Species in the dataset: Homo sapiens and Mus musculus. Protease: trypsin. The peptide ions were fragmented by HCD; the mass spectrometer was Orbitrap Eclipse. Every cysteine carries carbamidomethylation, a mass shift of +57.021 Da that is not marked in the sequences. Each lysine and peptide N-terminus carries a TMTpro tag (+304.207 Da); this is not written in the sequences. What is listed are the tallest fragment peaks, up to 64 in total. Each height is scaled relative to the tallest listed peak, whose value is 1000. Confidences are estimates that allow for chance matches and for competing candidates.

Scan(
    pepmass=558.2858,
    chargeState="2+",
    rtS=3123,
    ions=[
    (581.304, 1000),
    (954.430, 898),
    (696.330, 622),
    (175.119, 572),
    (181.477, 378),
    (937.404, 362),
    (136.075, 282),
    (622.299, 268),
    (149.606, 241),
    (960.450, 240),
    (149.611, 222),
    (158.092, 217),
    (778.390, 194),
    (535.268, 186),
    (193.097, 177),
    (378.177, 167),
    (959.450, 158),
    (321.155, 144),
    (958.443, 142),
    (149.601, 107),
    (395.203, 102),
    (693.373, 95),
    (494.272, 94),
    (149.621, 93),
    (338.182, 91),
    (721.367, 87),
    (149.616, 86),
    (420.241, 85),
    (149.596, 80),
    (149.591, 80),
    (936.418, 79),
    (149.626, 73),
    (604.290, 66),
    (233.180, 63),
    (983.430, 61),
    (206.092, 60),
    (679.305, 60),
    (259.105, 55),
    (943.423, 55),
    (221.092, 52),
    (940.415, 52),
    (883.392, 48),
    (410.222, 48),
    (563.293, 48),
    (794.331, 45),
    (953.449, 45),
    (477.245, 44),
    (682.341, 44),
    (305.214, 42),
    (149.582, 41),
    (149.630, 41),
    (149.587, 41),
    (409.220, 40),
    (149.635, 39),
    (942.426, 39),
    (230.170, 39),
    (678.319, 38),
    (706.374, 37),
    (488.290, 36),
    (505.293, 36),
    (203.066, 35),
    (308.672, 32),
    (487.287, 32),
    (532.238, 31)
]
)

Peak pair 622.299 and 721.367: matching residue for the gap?
gap=99.068; residue=valine (V); residue mass=99.068

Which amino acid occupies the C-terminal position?
R = arginine.

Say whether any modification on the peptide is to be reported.
Modifications to report: none.

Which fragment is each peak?
136.08: immonium Y, 158.09: y1-NH3, 175.12: y1, 193.10: internal GY-CO, 203.07: internal DS, 221.09: internal GY, 305.21: tag ion, 321.16: y2-NH3, 338.18: y2, 378.18: y3-NH3, 395.20: y3, 420.24: b1, 477.25: y4-NH3, 494.27: y4, 535.27: b2, 563.29: y5-H2O, 581.30: y5, 604.29: b3-H2O, 622.30: b3, 678.32: y6-H2O, 679.31: y6-NH3, 693.37: a4, 696.33: y6, 721.37: b4, 778.39: b5

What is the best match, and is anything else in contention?
DDSVGYR
Confidence in the match: 0.99

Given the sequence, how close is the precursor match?
The error is -0.8 ppm relative to the theoretical m/z of 558.2862.

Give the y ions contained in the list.
y1, y2, y3, y4, y5 and y6.